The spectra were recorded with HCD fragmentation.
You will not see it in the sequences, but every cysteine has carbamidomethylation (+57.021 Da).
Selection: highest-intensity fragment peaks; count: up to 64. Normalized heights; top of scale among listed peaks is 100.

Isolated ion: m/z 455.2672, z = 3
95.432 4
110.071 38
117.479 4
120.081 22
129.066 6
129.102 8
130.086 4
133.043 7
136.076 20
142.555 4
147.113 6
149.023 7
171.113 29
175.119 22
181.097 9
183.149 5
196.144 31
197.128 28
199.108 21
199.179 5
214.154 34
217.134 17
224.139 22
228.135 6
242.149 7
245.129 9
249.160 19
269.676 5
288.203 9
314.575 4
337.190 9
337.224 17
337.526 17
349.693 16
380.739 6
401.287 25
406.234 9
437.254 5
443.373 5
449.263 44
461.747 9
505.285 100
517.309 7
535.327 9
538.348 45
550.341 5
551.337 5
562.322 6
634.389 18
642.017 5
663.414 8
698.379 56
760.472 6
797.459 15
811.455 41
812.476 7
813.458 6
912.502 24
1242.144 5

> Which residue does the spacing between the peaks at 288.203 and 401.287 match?
Observed 113.084, residue mass 113.084, matched to leucine or isoleucine (L/I).

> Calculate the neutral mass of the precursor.
Computed: 1362.780 Da. Method: (m/z − 1.00728) × 3.

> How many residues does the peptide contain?
It contains 11 residues.

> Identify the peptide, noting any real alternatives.
QIIPTLCHLLR - 0.99

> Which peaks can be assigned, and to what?
y8++ (505.285) | y5 (698.379) | y4 (538.348) | precursor-H2O+++ (449.263) | y6 (811.455) | imm(H) (110.071) | a2 (214.154) | internal PT-CO (171.113) | y3 (401.287) | y7 (912.502) | y1 (175.119) | b2-H2O (224.139) | internal PT (199.108) | b3-H2O (337.224) | y5++ (349.693) | y6++ (406.234) | y8+++ (337.190) | b5-H2O (535.327) | internal PT-H2O (181.097) | y2 (288.203) | b2 (242.149) | imm(C(cam)) (133.043) | y4++ (269.676)